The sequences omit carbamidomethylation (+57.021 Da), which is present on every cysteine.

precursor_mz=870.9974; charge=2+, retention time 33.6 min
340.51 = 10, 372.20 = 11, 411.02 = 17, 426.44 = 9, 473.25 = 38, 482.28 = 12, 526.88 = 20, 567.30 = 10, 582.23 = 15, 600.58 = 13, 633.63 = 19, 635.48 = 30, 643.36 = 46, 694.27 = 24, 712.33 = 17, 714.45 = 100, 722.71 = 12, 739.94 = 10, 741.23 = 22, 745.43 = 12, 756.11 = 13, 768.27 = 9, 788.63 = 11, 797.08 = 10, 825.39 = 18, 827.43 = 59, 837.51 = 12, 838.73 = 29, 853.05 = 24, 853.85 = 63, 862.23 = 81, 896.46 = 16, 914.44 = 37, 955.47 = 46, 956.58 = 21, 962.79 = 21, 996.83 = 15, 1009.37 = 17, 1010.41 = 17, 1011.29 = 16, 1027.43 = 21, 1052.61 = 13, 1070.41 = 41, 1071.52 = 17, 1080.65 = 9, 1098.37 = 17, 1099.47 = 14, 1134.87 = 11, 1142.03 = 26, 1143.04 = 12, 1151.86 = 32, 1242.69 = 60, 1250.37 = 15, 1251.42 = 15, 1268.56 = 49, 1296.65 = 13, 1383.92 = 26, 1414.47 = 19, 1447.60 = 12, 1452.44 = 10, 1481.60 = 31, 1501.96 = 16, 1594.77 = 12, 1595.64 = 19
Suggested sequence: QVVTATADGAIAAVNVIK
Est. probability: 0.99
Alternatives: n/a
Calculated monoisotopic mass: 1739.9781 Da
Precursor mass error: +1.2 ppm
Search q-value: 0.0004
From protein: Thioredoxin reductase (trxB, A0ABY6HH66)
Location: 282-299
Taxon: Acetobacterium wieringae
Measured neutral mass: 1739.980 Da
Interpreted peaks:
340.51 = 10 "unassigned", 372.20 = 11 "unassigned", 411.02 = 17 "b4-NH3", 426.44 = 9 "unassigned", 473.25 = 38 "y4", 482.28 = 12 "b5-NH3", 526.88 = 20 "unassigned", 567.30 = 10 "unassigned", 582.23 = 15 "b6-H2O", 600.58 = 13 "unassigned", 633.63 = 19 "unassigned", 635.48 = 30 "unassigned", 643.36 = 46 "y6", 694.27 = 24 "unassigned", 712.33 = 17 "unassigned", 714.45 = 100 "y7", 722.71 = 12 "unassigned", 739.94 = 10 "unassigned", 741.23 = 22 "unassigned", 745.43 = 12 "unassigned", 756.11 = 13 "unassigned", 768.27 = 9 "b8-H2O", 788.63 = 11 "unassigned", 797.08 = 10 "unassigned", 825.39 = 18 "b9-H2O", 827.43 = 59 "y8", 837.51 = 12 "unassigned", 838.73 = 29 "unassigned", 853.05 = 24 "unassigned", 853.85 = 63 "unassigned", 862.23 = 81 "precursor-H2O++", 896.46 = 16 "b10-H2O", 914.44 = 37 "b10", 955.47 = 46 "y10", 956.58 = 21 "y10 13C", 962.79 = 21 "unassigned", 996.83 = 15 "unassigned", 1009.37 = 17 "b11-H2O", 1010.41 = 17 "b11-NH3", 1011.29 = 16 "unassigned", 1027.43 = 21 "b11", 1052.61 = 13 "y11-H2O", 1070.41 = 41 "y11", 1071.52 = 17 "y11 13C", 1080.65 = 9 "unassigned", 1098.37 = 17 "b12", 1099.47 = 14 "b12 13C", 1134.87 = 11 "unassigned", 1142.03 = 26 "unassigned", 1143.04 = 12 "unassigned", 1151.86 = 32 "unassigned", 1242.69 = 60 "y13", 1250.37 = 15 "unassigned", 1251.42 = 15 "b14-NH3", 1268.56 = 49 "b14", 1296.65 = 13 "y14-NH3", 1383.92 = 26 "unassigned", 1414.47 = 19 "y15", 1447.60 = 12 "unassigned", 1452.44 = 10 "unassigned", 1481.60 = 31 "b16", 1501.96 = 16 "unassigned", 1594.77 = 12 "b17", 1595.64 = 19 "unassigned"

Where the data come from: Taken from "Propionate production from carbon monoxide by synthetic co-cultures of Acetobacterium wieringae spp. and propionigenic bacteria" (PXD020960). Species in the dataset: Acetobacterium wieringae and Anaerotignum neopropionicum DSM 3847. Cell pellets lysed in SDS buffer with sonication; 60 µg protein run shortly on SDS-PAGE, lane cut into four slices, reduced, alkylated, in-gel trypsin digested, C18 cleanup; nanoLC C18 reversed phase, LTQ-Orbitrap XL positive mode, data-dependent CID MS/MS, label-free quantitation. Conditions of this sample: strain: Acetobacterium wieringae strain JM + Anaerotignum neopropionicum DSM 3847; material: cell pellet; treatment: carbon monoxide with 20 mM acetate; medium: basal medium with 1 mM formate, 0.1 g/L yeast extract, 20 mM acetate, CO/N2/CO2 (50:30:20) headspace; time: day 4; extract: SDS lysate, in-gel trypsin digest; fraction: gel slice 2. Peptides were generated by digestion with trypsin. Fragmentation = CID. Fragment m/z values are accurate only to about 0.5.